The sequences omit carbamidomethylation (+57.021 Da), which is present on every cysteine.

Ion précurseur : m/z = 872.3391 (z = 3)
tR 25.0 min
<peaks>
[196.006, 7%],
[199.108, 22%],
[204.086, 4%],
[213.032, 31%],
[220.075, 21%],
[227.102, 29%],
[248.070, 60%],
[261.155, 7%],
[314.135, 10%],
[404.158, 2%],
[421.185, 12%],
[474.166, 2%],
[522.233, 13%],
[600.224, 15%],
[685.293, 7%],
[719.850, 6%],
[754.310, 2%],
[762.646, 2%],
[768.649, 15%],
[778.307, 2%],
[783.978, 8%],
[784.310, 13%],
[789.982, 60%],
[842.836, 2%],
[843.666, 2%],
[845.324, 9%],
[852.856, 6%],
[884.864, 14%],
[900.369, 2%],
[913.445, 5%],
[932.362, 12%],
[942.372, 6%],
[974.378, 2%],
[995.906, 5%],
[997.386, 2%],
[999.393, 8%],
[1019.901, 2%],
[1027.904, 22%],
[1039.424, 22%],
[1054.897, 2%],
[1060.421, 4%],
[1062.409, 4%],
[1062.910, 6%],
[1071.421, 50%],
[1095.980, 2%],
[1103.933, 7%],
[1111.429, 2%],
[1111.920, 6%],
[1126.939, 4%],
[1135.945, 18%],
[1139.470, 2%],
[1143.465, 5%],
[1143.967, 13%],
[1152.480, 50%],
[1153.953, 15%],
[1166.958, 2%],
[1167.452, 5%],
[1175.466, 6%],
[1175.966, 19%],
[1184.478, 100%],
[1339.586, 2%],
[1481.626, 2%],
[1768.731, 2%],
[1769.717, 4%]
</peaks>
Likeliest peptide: SCPESGNDSGRFNM[Oxidation]QSCYTCNK, secure, 99%
Organism: Nasonia vitripennis
Neutral mass: 2613.995 Da
Ion assignments: int(PE-CO) at 199.11, a2+ at 220.08, int(PE) at 227.10, b2+ at 248.07, y2+ at 261.16, int(PES) at 314.14, y3-NH3+ at 404.16, y3+ at 421.19, b4+ at 474.17, y4+ at 522.23, int(PESGND) at 600.22, y5+ at 685.29, b14++ at 778.31, y20+++ at 789.98, y6+ at 845.32, y14++ at 884.86, y7+ at 932.36, y15++ at 942.37, y17-CH4SO++ at 995.91, y16++ at 999.39, y17++ at 1027.90, y18-CH4SO++ at 1039.42, y8+ at 1060.42, y18-H2O++ at 1062.41, y18-NH3++ at 1062.91, y18++ at 1071.42, y19-H2O++ at 1126.94, y19++ at 1135.95, y20-CH4SO++ at 1152.48, y20-H2O++ at 1175.47, y20-NH3++ at 1175.97, y20++ at 1184.48, y14+ at 1768.73

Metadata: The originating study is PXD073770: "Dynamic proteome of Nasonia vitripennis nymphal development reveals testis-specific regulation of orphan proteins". Species: Nasonia vitripennis. The protein sample was treated with trypsin for digestion. Instrument = Q Exactive HF.